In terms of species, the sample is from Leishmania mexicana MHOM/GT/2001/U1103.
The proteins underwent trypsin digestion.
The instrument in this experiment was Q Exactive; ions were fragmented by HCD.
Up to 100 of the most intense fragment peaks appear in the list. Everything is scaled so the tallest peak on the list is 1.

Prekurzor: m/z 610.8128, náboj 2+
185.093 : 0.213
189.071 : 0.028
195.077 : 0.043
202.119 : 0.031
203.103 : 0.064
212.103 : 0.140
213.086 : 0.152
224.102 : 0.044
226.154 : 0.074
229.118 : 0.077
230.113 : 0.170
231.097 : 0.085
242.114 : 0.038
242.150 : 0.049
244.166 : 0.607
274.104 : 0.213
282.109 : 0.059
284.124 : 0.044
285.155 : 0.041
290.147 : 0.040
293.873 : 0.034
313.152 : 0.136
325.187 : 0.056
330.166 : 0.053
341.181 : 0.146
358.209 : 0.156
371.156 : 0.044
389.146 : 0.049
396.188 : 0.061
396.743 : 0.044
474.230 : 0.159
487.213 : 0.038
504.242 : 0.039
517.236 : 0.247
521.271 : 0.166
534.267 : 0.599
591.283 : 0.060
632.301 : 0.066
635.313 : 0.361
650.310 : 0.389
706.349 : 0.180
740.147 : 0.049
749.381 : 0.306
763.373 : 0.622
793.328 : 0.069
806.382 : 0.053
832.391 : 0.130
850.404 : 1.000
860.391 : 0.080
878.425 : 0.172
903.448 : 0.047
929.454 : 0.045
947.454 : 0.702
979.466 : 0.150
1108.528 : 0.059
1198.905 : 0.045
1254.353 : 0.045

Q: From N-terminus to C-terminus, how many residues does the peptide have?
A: Number of residues: 11.

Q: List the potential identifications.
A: LGATEVEYNPK (firm)

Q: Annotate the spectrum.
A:
| m/z | ion |
|---|---|
| 212.103 | GAT-H2O internal |
| 226.154 | y2-H2O |
| 230.113 | GAT internal |
| 242.150 | b3 |
| 244.166 | y2 |
| 325.187 | b4-H2O |
| 330.166 | TEV internal |
| 341.181 | y3-NH3 |
| 358.209 | y3 |
| 504.242 | y4-NH3 |
| 521.271 | y4 |
| 632.301 | y5-H2O |
| 650.310 | y5 |
| 749.381 | y6 |
| 878.425 | y7 |
| 979.466 | y8 |
Apparently also in the isolation window: SADPSGATPFDR [z=2] - b3 274.104, y2 290.147, b4 371.156, y4 534.267, y5 635.313, y6 706.349, y7 763.373, y8 850.404, y9 947.454